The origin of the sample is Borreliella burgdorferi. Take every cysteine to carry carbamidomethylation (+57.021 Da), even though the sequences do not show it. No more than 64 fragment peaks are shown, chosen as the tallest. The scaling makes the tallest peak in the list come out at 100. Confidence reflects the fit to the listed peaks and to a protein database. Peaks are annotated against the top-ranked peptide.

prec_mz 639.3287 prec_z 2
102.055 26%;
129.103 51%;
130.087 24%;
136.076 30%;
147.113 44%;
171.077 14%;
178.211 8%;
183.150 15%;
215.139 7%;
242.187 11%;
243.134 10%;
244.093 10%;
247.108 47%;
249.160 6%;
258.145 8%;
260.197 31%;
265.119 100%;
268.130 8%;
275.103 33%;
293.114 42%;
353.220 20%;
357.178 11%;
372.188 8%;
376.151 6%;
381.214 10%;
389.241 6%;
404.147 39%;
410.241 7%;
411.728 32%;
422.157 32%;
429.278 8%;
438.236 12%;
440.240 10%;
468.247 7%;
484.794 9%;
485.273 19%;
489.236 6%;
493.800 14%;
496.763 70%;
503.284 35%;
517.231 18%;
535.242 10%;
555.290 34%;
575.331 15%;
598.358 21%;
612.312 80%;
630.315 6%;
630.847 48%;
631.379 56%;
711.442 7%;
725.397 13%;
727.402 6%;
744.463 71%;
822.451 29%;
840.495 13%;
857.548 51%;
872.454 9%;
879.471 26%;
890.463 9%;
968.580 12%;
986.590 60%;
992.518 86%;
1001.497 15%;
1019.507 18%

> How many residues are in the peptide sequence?
10 residues.

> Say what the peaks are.
147.113 is y(1), 260.197 is y(2), 503.284 is y(4), 631.379 is y(5), 744.463 is y(6), 857.548 is y(7), 429.278 is y(7)²⁺, 129.103 is y(1)-H2O, 130.087 is y(1)-NH3, 242.187 is y(2)-H2O, 485.273 is y(4)-H2O, 357.178 is int. ENI, 372.188 is int. KEN, 102.055 is E immonium

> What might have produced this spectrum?
1. [+42.0106]-S[+79.9663]NPILKENIK	0.99

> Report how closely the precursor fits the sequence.
The theoretical value, m/z 639.3287, yields a relative error of 0.0 ppm.

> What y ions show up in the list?
y1, y2, y4, y5, y6 and y7.